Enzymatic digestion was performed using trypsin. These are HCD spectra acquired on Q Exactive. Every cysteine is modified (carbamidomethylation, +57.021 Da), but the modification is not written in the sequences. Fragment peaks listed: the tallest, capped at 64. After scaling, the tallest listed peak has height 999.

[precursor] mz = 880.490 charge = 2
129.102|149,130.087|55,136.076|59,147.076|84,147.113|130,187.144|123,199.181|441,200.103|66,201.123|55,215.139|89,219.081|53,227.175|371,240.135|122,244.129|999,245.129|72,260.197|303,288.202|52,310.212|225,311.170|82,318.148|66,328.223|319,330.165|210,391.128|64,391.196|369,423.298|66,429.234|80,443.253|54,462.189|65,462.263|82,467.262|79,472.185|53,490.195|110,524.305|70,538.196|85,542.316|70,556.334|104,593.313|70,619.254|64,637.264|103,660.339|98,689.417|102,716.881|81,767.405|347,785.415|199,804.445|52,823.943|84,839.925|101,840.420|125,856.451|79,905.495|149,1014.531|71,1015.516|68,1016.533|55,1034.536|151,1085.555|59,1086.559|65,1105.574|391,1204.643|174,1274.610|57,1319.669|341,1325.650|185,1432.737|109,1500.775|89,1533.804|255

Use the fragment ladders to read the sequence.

The neutral mass is 1758.965 Da for the 2+ precursor at m/z 880.490.

From a start of water plus a proton (19.018), the y ions read from the C-terminal end:
y1 147.113: +128.095 = K
y2 260.197: +113.084 = L/I
y 689.417: +429.220 = an unread stretch
y 804.445: +115.028 = D
y 905.495: +101.050 = T
y 1034.536: +129.041 = E
y 1105.574: +71.038 = A
y 1204.643: +99.069 = V
y 1319.669: +115.026 = D
y 1533.804: +214.135 = perhaps L/I + T (order unknown)
Gap between the last y ion and the whole peptide (MH+): 226.17 = possibly L/I + L/I

The b ladder begins at 1.007 (a proton) and is read from the N-terminus:
b2 227.175: +226.168 = possibly L/I + L/I
b3 328.223: +101.048 = T
b5 556.334: +228.111 = perhaps D + L/I, or E + V, or M + P (order unknown)
b 1500.775: +944.441 = an unread stretch
Step from the final b ion to the whole peptide (MH+ - H2O): 241.19 = perhaps K + L/I (order unknown)

Across the two ladders, b 328.223 to the complement of y 1319.669: 113.09 = L/I

What the steps support is (226.168 Da)TLDVAETD(429.220 Da)LK; they leave the rest open. Mass does not tell L from I, so L stands for either.

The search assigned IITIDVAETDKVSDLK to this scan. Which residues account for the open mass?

II weighs 226.168, for the gap of 226.168.
KVSD weighs 429.222, for the gap of 429.220.
Its calculated mass is 1758.961 Da, and the precursor gives 1758.965.

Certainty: 99%
Assigned peaks: [(129.102, "y1-H2O"), (130.087, "y1-NH3"), (147.113, "y1"), (187.144, "IT-CO internal"), (199.181, "a2"), (215.139, "IT internal"), (227.175, "b2"), (244.129, "DK internal"), (260.197, "y2"), (310.212, "b3-H2O"), (328.223, "b3"), (330.165, "TID internal"), (423.298, "b4-H2O"), (429.234, "TIDV internal"), (443.253, "ITID internal"), (556.334, "b5"), (660.339, "y12++"), (689.417, "y6"), (716.881, "y13++"), (767.405, "y14++"), (804.445, "y7"), (823.943, "y15++"), (905.495, "y8"), (1016.533, "y9-H2O"), (1034.536, "y9"), (1105.574, "y10"), (1204.643, "y11"), (1319.669, "y12"), (1500.775, "b14"), (1533.804, "y14")]